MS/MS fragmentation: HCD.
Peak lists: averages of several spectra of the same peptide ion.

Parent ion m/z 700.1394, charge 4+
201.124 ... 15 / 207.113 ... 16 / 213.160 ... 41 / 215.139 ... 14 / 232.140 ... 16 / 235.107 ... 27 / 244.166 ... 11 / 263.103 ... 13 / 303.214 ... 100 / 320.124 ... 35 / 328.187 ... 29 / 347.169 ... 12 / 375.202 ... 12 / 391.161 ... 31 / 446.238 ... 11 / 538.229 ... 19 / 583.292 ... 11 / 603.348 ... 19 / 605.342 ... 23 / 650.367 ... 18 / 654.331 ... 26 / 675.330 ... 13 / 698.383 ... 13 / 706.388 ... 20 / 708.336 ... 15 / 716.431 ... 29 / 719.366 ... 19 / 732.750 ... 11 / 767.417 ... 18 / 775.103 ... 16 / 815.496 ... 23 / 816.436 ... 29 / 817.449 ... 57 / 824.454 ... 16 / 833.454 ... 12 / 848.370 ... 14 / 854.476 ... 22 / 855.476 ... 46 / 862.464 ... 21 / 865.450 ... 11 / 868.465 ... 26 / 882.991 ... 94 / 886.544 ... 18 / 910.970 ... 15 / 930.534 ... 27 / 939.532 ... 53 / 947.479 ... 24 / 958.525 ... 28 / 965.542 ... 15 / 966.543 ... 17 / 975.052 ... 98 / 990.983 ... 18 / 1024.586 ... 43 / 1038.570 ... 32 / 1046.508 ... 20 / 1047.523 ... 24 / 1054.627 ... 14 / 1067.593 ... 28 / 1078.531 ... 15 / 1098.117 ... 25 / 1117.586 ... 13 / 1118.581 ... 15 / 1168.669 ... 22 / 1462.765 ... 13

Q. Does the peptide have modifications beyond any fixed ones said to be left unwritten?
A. No modifications to list.

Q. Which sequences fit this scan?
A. IVDFGAFVAIGGGKEGLVHISQIADKR
Certainty: high, 99%

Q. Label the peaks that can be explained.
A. 303.21 = y2, 975.05 = y19²⁺, 882.99 = y17²⁺, 817.45 = y7, 939.53 = y18²⁺, 1024.59 = y20²⁺, 213.16 = b2, 320.12 = int(DFG), 391.16 = int(DFGA), 328.19 = b3, 816.44 = b17²⁺, 1067.59 = y9, 930.53 = y8, 235.11 = int(DF-CO), 1098.12 = y21²⁺, 854.48 = y16²⁺, 862.46 = y25³⁺, 650.37 = y19³⁺, 966.54 = y19-NH3²⁺, 775.10 = y23³⁺, 201.12 = int(IS), 263.10 = int(DF), 375.20 = int(GAFV)